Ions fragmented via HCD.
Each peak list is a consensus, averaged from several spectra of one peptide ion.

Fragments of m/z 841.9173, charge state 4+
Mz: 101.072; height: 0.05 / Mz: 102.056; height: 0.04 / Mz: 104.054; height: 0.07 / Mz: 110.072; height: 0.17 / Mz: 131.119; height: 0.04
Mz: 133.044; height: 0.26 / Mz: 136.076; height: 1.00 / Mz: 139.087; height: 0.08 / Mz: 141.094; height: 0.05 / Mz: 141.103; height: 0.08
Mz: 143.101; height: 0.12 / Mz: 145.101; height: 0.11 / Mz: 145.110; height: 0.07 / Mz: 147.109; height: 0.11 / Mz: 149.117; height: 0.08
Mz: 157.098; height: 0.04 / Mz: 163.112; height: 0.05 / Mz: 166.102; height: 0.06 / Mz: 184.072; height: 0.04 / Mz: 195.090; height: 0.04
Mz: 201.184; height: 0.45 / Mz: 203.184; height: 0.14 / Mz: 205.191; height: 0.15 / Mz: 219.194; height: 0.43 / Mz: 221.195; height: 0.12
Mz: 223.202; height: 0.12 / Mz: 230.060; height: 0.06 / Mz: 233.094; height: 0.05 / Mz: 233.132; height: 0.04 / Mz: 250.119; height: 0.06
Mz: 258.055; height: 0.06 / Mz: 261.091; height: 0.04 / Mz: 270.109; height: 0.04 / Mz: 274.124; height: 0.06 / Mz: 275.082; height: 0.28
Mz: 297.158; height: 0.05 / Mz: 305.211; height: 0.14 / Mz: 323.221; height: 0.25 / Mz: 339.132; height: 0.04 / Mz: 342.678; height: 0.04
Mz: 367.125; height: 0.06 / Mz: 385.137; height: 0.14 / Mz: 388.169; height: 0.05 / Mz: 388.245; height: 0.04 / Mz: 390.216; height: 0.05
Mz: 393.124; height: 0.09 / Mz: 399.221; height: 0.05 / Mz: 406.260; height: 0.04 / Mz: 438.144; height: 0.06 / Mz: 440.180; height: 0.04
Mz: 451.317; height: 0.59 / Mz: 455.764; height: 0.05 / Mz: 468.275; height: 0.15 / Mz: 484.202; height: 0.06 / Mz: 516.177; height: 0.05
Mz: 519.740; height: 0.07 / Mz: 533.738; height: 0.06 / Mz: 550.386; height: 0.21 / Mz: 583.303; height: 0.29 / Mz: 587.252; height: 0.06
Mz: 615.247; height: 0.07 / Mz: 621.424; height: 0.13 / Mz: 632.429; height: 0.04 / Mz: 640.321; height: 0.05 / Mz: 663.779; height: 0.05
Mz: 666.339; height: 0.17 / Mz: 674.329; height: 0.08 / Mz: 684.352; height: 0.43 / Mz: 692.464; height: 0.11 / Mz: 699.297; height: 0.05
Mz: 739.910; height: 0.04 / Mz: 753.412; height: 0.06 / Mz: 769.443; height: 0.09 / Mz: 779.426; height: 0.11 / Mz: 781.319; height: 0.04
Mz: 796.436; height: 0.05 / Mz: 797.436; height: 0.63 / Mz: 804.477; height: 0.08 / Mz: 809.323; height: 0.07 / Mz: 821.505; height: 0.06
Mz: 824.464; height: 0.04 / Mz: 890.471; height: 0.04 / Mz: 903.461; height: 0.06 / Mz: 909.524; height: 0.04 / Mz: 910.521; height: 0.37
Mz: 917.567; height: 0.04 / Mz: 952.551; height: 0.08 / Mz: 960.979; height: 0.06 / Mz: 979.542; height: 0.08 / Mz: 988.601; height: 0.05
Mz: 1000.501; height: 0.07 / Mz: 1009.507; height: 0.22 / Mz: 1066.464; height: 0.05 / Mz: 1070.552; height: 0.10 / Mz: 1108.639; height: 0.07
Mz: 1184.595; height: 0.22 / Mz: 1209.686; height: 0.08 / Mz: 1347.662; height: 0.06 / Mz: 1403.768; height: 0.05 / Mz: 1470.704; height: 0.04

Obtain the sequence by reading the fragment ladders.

Precursor at m/z 841.9173 and 4+, hence neutral mass 3363.640 Da.

The y ions, taken from the C-terminus, build up from water plus a proton (19.018):
y1 451.317: +432.299 = K(+304.21)
y2 550.386: +99.069 = V
y3 621.424: +71.038 = A
y4 692.464: +71.040 = A
y5 821.505: +129.041 = E
y6 952.551: +131.046 = M
y 1108.639: +156.088 = a gap (could be R, or G + V, in either order)
y 1209.686: +101.047 = T
y 1403.768: +194.082 = a gap (could be G + H, in either order)
Going from the last y ion to the whole peptide (MH+): 1960.88 = an unresolved gap

b series, read from the N-terminus, starting from a proton (1.007):
b1 468.275: +467.268 = Y with the terminal +304.21
b2 583.303: +115.028 = D
b3 684.352: +101.049 = T
b4 797.436: +113.084 = L/I
b5 910.521: +113.085 = L/I
b 1070.552: +160.031 = a gap (could be C + G, in either order)
b 1184.595: +114.043 = N
b 1347.662: +163.067 = Y

Joining the ladders at b 1347.662 and y 1403.768: 614.22 = an unresolved gap

Reading, N- to C-terminus: [iTRAQ8plex]-YDTLL[160.031 Da]NY[614.22 Da][194.082 Da]T[156.088 Da]MEAAVK[iTRAQ8plex] (unresolved stretches are given as masses). Any L could be I.

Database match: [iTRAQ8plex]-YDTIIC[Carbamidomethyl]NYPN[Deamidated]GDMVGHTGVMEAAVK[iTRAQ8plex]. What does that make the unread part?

160.031: C[Carbamidomethyl], 160.031 by calculation
614.22: PN[Deamidated]GDMV, 614.237 by calculation
194.082: GH, 194.080 by calculation
156.088: GV, 156.090 by calculation
The peptide's calculated mass is 3363.640 Da.

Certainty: 0.99
What each peak is: 451.317 y1, 550.386 y2, 621.424 y3, 692.464 y4, 821.505 y5, 952.551 y6, 1108.639 y8, 1209.686 y9, 1403.768 y11, 903.461 y15^2+, 960.979 y16^2+, 1009.507 y17^2+, 468.275 b1, 583.303 b2, 684.352 b3, 797.436 b4, 910.521 b5, 1070.552 b6, 1184.595 b7, 1347.662 b8, 804.477 y5-17, 1000.501 y17-18^2+, 666.339 b3-18, 779.426 b4-18, 769.443 a4, 157.098 int VG, 195.090 int GH, 233.094 int ME-28, 261.091 int ME, 270.109 int PN[Deamidated]G, 274.124 int IC[Carbamidomethyl], 275.082 int C[Carbamidomethyl]N, 385.137 int PN[Deamidated]GD, 388.169 int IC[Carbamidomethyl]N, 438.144 int C[Carbamidomethyl]NY, 516.177 int PN[Deamidated]GDM, 615.247 int PN[Deamidated]GDMV, 102.056 imm. E, 104.054 imm. M, 110.072 imm. H, 133.044 imm. C(cam), 136.076 imm. Y, 305.211 tag ion